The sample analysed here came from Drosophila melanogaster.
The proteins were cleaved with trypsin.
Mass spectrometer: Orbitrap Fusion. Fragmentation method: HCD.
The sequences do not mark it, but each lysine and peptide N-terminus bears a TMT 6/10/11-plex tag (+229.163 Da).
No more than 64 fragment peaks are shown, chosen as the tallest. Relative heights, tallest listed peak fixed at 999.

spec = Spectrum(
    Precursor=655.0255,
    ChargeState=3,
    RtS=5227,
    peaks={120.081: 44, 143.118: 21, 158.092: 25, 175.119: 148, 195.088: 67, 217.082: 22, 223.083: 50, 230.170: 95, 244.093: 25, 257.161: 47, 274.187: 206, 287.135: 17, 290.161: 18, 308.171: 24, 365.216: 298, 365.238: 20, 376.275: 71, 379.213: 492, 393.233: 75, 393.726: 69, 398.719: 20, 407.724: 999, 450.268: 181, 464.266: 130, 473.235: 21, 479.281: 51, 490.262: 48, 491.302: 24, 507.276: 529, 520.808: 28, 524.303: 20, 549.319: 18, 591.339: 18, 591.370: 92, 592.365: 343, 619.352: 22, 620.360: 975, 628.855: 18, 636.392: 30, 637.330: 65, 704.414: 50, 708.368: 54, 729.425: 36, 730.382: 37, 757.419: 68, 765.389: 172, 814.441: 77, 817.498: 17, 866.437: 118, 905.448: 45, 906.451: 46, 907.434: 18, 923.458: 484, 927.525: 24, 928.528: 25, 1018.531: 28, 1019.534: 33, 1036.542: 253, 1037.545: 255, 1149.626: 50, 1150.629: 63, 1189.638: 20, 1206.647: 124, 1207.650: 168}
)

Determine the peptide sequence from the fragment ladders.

Precursor (3+) at m/z 655.0255: neutral mass 1962.055 Da.

The y ladder begins at 19.018 (water plus a proton) and is read from the C-terminus:
y1 175.119: +156.101 = R
y2 274.187: +99.068 = V
y4 490.262: +216.075 = possibly C + L/I, or D + T, or E + S
y5 637.330: +147.068 = F
y6 708.368: +71.038 = A
y7 765.389: +57.021 = G
y8 866.437: +101.048 = T
y9 923.458: +57.021 = G
y10 1036.542: +113.084 = L/I
y11 1149.626: +113.084 = L/I
y12 1206.647: +57.021 = G
Last y -> MH+ (whole peptide): 756.41 = residues not identified by this step

b ladder from the N-terminus, baseline proton = 1.007:
b1 393.233: +392.226 = Y with the terminal +229.16
b2 507.276: +114.043 = N
b3 620.360: +113.084 = L/I
b4 757.419: +137.059 = H
b5 814.441: +57.022 = G
b6 927.525: +113.084 = L/I

Combined: YNLHGLLGTGAF<gap 216.075>VR. These steps give only the mass of each gap. Mass does not tell L from I, so L stands for either.

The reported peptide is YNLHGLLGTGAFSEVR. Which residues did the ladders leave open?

- SE: calculated 216.075, observed 216.075
Whole peptide: calculated 1962.053 Da, measured 1962.055.

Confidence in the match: 99%
Labelled peaks:
- 120.081: Imm-F
- 158.092: y1-NH3
- 175.119: y1
- 195.088: int HG
- 217.082: int SE
- 230.170: intact tag
- 257.161: y2-NH3
- 274.187: y2
- 287.135: int GTGA
- 308.171: int LHG
- 365.238: a1
- 379.213: b4^2
- 393.233: b1
- 398.719: b5-H2O^2
- 407.724: b5^2
- 464.266: b6^2
- 473.235: y4-NH3
- 479.281: a2
- 490.262: y4
- 507.276: b2
- 520.808: b7^2
- 549.319: b8^2
- 592.365: a3
- 619.352: b10-H2O^2
- 620.360: b3
- 637.330: y5
- 708.368: y6
- 729.425: a4
- 757.419: b4
- 765.389: y7
- 814.441: b5
- 866.437: y8
- 905.448: y9-H2O
- 906.451: y9-H2O M+1
- 923.458: y9
- 927.525: b6
- 928.528: b6 M+1
- 1018.531: y10-H2O
- 1019.534: y10-H2O M+1
- 1036.542: y10
- 1037.545: y10 M+1
- 1149.626: y11
- 1150.629: y11 M+1
- 1206.647: y12
- 1207.650: y12 M+1